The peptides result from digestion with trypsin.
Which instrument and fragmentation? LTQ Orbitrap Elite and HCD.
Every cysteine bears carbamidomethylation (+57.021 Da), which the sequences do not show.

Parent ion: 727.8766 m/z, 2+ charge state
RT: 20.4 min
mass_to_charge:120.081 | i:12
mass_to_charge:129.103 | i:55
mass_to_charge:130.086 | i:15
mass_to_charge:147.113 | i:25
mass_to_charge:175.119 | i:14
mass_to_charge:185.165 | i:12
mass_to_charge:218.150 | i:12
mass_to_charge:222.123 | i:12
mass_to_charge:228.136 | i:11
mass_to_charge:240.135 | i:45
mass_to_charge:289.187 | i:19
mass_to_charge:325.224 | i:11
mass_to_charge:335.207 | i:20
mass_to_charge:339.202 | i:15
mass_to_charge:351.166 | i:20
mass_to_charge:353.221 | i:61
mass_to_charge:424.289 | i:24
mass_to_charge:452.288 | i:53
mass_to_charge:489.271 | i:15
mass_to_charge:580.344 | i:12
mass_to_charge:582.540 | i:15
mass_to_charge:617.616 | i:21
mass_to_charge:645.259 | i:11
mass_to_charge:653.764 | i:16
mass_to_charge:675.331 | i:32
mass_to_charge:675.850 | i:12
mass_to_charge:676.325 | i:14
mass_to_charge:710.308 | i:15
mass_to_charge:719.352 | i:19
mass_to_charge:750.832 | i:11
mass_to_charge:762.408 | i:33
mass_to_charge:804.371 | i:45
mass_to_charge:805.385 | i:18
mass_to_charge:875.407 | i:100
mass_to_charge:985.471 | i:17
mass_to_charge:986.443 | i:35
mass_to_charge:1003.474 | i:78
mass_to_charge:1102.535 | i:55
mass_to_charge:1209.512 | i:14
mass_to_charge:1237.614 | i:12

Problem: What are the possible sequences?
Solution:
  (-17.03)-QKIVQAEGEAEAAK 99%

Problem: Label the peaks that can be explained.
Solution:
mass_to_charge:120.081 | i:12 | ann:?
mass_to_charge:129.103 | i:55 | ann:y1-H2O+
mass_to_charge:130.086 | i:15 | ann:y1-NH3+
mass_to_charge:147.113 | i:25 | ann:y1+
mass_to_charge:175.119 | i:14 | ann:?
mass_to_charge:185.165 | i:12 | ann:?
mass_to_charge:218.150 | i:12 | ann:y2+
mass_to_charge:222.123 | i:12 | ann:b2-H2O+
mass_to_charge:228.136 | i:11 | ann:internal VQ
mass_to_charge:240.135 | i:45 | ann:b2+
mass_to_charge:289.187 | i:19 | ann:y3+
mass_to_charge:325.224 | i:11 | ann:a3+
mass_to_charge:335.207 | i:20 | ann:b3-H2O+
mass_to_charge:339.202 | i:15 | ann:?
mass_to_charge:351.166 | i:20 | ann:?
mass_to_charge:353.221 | i:61 | ann:b3+
mass_to_charge:424.289 | i:24 | ann:a4+
mass_to_charge:452.288 | i:53 | ann:b4+
mass_to_charge:489.271 | i:15 | ann:y5+
mass_to_charge:580.344 | i:12 | ann:b5+
mass_to_charge:582.540 | i:15 | ann:?
mass_to_charge:617.616 | i:21 | ann:?
mass_to_charge:645.259 | i:11 | ann:?
mass_to_charge:653.764 | i:16 | ann:?
mass_to_charge:675.331 | i:32 | ann:y7+
mass_to_charge:675.850 | i:12 | ann:?
mass_to_charge:676.325 | i:14 | ann:?
mass_to_charge:710.308 | i:15 | ann:?
mass_to_charge:719.352 | i:19 | ann:precursor-NH3++
mass_to_charge:750.832 | i:11 | ann:?
mass_to_charge:762.408 | i:33 | ann:b7-H2O+
mass_to_charge:804.371 | i:45 | ann:y8+
mass_to_charge:805.385 | i:18 | ann:?
mass_to_charge:875.407 | i:100 | ann:y9+
mass_to_charge:985.471 | i:17 | ann:y10-H2O+
mass_to_charge:986.443 | i:35 | ann:y10-NH3+
mass_to_charge:1003.474 | i:78 | ann:y10+
mass_to_charge:1102.535 | i:55 | ann:y11+
mass_to_charge:1209.512 | i:14 | ann:?
mass_to_charge:1237.614 | i:12 | ann:b12+

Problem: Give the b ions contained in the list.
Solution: b2, b3, b4, b5 and b12.

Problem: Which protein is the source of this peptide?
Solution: Prohibitin-2 (PHB2, Q99623), residues 223 to 236.

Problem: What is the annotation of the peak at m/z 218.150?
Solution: The peak at m/z 218.150 belongs to y2+, i.e. the last 2 residues (AK), charge 1+.